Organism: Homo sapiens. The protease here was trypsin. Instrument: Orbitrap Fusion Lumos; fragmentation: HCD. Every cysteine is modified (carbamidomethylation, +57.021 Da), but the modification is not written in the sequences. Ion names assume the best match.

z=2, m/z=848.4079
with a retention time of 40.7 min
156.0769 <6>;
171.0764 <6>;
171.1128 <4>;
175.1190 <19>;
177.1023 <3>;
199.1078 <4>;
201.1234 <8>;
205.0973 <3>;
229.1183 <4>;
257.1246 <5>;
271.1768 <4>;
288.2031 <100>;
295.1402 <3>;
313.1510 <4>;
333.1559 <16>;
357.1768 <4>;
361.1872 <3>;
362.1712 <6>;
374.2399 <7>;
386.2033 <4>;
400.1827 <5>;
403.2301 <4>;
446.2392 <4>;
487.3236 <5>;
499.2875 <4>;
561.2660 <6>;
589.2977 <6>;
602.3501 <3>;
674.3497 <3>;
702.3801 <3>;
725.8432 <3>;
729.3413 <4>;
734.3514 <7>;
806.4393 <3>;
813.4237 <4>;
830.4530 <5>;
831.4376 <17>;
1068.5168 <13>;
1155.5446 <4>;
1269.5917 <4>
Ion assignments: 156.0769 y1, 257.1246 y2, 729.3413 y6, 1068.5168 y9, 1155.5446 y10, 1269.5917 y11, 734.3514 y13++, 229.1183 b2, 725.8432 y13-NH3++, 201.1234 a2
Suggested sequence: DIPTNSPELEETLTH (high, 99%)
Modifications: none | Formula: C72H114N18O29 | Calculated mass: 1694.7999 Da | Share of listed intensity explained: 18% | Protein: Kininogen-1 (KNG1, P01042) | Termini: one end was not made by the enzyme | Order not shown by the fragments: D1-I2, P3-T4, P7-L9, E10-L13